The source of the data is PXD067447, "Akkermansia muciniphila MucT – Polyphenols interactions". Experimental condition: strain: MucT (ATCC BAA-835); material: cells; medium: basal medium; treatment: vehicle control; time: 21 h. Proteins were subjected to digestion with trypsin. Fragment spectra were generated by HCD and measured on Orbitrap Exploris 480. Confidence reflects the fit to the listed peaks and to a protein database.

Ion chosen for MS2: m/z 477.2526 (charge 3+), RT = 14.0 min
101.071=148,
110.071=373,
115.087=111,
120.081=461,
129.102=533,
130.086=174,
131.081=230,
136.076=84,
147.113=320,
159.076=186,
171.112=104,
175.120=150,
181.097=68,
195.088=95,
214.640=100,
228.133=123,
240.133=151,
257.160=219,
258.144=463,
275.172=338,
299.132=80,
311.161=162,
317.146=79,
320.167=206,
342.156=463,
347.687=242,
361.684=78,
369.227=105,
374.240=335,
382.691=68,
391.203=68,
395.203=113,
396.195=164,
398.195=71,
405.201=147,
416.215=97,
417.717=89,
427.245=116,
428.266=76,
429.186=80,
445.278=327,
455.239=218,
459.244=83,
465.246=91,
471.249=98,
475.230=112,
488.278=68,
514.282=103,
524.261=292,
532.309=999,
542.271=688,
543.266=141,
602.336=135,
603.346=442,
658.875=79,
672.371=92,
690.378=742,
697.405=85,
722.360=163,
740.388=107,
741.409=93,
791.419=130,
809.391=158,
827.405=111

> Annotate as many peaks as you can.
  532.309 y5
  690.378 y7
  542.271 b5
  129.102 y1-H2O
  342.156 b3
  258.144 y2-NH3
  120.081 imm(F)
  603.346 y6
  110.071 imm(H)
  275.172 y2
  374.240 y3
  445.278 y4
  147.113 y1
  524.261 b5-H2O
  131.081 SA-CO internal
  257.160 y2-H2O
  455.239 b4
  320.167 b6++
  159.076 SA internal
  130.086 y1-NH3
  722.360 b7-H2O
  311.161 b6-H2O++
  809.391 b8-H2O
  101.071 imm(Q)
  405.201 b8-H2O++
  791.419 y8
  228.133 VQ internal
  427.245 a4
  395.203 GHIS internal
  827.405 b8
  171.112 AV internal
  471.249 precursor-H2O+++
  195.088 GH internal
  672.371 y7-H2O
  317.146 SASA internal
  361.684 b7-H2O++

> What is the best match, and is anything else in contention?
FGHISPTSASAVQK
Conf.: 0.99

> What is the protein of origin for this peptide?
Threonylcarbamoyl-AMP synthase (Amuc_0269, B2UMG3), residues 152 to 165.

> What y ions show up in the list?
y1, y2, y3, y4, y5, y6, y7 and y8.

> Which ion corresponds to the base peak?
For m/z 532.309, the assignment is y5: the last 5 residues (SAVQK), charge 1+.